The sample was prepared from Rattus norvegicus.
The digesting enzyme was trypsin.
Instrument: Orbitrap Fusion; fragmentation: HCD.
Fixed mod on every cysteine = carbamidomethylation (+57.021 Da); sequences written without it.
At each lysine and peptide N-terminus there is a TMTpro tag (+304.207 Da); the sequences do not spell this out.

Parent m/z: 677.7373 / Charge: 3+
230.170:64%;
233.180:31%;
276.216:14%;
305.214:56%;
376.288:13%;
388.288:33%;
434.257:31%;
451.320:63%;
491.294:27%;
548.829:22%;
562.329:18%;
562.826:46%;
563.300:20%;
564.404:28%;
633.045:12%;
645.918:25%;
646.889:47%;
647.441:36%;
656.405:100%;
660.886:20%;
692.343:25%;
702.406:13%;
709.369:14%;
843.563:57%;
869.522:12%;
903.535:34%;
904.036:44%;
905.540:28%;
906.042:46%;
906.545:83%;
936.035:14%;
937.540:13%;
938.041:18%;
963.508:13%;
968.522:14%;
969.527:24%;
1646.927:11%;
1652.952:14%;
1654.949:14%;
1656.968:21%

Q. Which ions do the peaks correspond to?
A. tag ion = 305.214 | b_1 = 434.257 | y_1 = 451.320 | b_4++ = 562.826 | b_2 = 563.300 | y_2 = 564.404 | y_3-CH4SO = 647.441 | precursor-CH4SO+++ = 656.405 | b_6++ = 660.886 | b_3 = 692.343 | y_5-CH4SO = 843.563

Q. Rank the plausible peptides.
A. EEEKPVM[Oxidation]LK (0.99)

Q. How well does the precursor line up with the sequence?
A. A theoretical m/z of 677.7374 puts the error at -0.1 ppm.

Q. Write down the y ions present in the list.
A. y1 and y2.

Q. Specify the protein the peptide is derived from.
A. Inositol 1,4,5-trisphosphate-gated calcium channel ITPR1 (Itpr1, P29994), residues 409 to 417.

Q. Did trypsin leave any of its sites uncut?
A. None present.